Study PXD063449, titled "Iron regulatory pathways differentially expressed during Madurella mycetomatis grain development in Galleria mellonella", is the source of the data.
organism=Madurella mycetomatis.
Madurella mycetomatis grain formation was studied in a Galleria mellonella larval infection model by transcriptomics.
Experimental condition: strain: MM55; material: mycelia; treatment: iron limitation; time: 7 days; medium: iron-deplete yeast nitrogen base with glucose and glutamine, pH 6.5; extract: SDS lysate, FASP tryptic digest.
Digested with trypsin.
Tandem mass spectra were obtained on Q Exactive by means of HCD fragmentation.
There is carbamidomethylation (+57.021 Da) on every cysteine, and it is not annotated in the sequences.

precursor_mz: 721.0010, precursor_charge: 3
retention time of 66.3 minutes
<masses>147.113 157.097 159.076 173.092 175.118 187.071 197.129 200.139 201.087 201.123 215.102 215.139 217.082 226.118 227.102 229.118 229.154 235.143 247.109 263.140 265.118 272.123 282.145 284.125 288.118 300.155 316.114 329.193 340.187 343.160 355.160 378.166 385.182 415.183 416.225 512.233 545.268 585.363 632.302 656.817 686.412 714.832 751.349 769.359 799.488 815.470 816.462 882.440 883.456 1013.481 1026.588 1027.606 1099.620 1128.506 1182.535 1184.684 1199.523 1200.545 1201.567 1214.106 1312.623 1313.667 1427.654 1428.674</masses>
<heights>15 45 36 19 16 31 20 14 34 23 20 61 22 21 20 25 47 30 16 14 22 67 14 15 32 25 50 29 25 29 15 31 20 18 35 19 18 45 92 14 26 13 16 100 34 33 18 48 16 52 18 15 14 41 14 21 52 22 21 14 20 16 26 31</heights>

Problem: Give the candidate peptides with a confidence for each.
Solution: GVDAEYVDLADMLHSESPGR
Estimated probability: 0.99

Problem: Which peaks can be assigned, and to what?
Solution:
175.118 → y1
329.193 → y3
416.225 → y4
545.268 → y5
632.302 → y6
769.359 → y7
385.182 → y7^2
882.440 → y8
1013.481 → y9
1128.506 → y10
1312.623 → y12
656.817 → y12^2
1427.654 → y13
157.097 → b2
272.123 → b3
343.160 → b4
751.349 → y7-H2O
300.155 → int(DLA)
316.114 → int(DAE)
378.166 → int(YVD)
415.183 → int(VDAE)